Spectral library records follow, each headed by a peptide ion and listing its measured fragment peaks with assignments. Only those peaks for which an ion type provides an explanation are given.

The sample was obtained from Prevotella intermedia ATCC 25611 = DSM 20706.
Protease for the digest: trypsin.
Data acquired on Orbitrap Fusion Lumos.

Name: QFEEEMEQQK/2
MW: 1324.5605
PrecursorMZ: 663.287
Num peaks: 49
101.071 16 a1
102.055 29 E immonium
104.052 5 M immonium
120.080 15 F immonium
129.102 31 y1-H2O
130.086 12 y1-NH3
147.112 30 y1
231.099 3 int EE-CO
240.097 7 int EQ-H2O
241.081 22 int EE-H2O
248.139 45 a2
249.123 3 int FE-CO
257.124 4 int QQ
257.160 11 y2-H2O
258.108 7 int EQ
258.124 22 b2-H2O
258.144 20 y2-NH3
259.092 30 int EE
259.107 34 b2-NH3
261.090 8 int EM
275.171 19 y2
276.134 14 b2
277.117 5 int FE
385.219 17 y3-H2O
386.203 26 y3-NH3
387.165 13 b3-H2O
388.149 21 b3-NH3
403.229 19 y3
405.176 7 b3
514.260 9 y4-H2O
515.246 3 y4-NH3
516.208 12 b4-H2O
516.716 3 y8-H2O^2+
517.195 10 b4-NH3
532.271 34 y4
645.251 18 b5-H2O
646.237 7 b5-NH3
654.281 100 precursor-H2O^2+
774.341 14 y6-H2O
776.287 14 b6-H2O
792.353 47 y6
903.384 13 y7-H2O
905.331 23 b7-H2O
921.395 46 y7
1032.423 15 y8-H2O
1033.398 19 b8-H2O
1050.435 52 y8
1161.447 6 b9-H2O
1197.503 8 y9
Confidence: confident

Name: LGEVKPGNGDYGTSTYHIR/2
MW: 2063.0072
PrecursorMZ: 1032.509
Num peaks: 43
171.112 11 b2
175.118 4 y1
187.071 3 int GE
201.123 1 int EV-CO
228.170 11 int VK
229.118 4 int EV
272.160 4 a3
286.139 7 int GEV
288.203 3 y2
300.155 58 b3
371.228 17 a4
381.214 1 b4-H2O
399.223 14 b4
425.261 3 y3
441.172 3 int PGNGD
527.318 2 b5
588.326 2 y4
624.367 1 b6
689.371 2 y5
760.349 2 y14-H2O^2+
760.844 3 y14-NH3^2+
769.354 10 y14^2+
776.403 3 y6
824.892 4 y15-NH3^2+
833.401 11 y15^2+
833.902 13 y15^2+ M+1
877.449 1 y7
882.935 3 y16^2+
934.472 7 y8
967.479 2 b10
975.974 1 y18^2+
1023.506 2 precursor-H2O^2+
1024.000 5 precursor-NH3^2+
1097.535 22 y9
1212.562 2 y10
1269.582 7 y11
1366.597 1 y12-NH3
1383.624 3 y12
1440.645 7 y13
1519.688 6 y14-H2O
1520.677 12 y14-NH3
1537.698 100 y14
1665.795 5 y15
Confidence: confident